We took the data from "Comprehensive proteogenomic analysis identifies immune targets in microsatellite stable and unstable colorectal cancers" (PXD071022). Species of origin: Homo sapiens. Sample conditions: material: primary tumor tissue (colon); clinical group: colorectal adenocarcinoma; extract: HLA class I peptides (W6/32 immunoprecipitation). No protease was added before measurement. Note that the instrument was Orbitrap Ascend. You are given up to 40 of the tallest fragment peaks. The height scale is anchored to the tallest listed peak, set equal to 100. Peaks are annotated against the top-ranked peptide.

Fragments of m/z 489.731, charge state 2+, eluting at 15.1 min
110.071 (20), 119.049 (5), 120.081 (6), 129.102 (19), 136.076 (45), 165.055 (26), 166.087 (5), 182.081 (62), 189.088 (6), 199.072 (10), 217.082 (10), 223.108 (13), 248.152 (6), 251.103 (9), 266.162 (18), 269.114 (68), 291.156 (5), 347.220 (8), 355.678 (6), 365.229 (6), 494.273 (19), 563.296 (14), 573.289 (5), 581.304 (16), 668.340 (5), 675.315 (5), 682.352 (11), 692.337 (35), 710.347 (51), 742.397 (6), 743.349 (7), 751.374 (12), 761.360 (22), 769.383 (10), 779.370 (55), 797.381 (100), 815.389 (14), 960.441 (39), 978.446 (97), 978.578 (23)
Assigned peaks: 797.381 [b7], 269.114 [y2], 182.081 [y1], 779.370 [b7-H2O], 710.347 [b6], 136.076 [imm Y], 692.337 [b6-H2O], 110.071 [imm H], 494.273 [b4], 266.162 [b2], 581.304 [b5], 563.296 [b5-H2O], 682.352 [a6], 217.082 [ES internal], 769.383 [a7], 199.072 [ES-H2O internal], 251.103 [y2-H2O], 347.220 [b3-H2O], 365.229 [b3], 248.152 [b2-H2O], 355.678 [b6++], 189.088 [ES-CO internal], 291.156 [b5++]
Plausible peptides: {"HKVESESY": 0.99}
Modified residues: none
Formula: C42H63N11O16
Monoisotopic mass: 977.4454 Da
Bond coverage: 6 of 7
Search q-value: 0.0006
Protein match: Enolase-phosphatase E1 (ENOPH1, Q9UHY7)
Location: 186-193
Taxon: Homo sapiens
Observed mass: 977.447 Da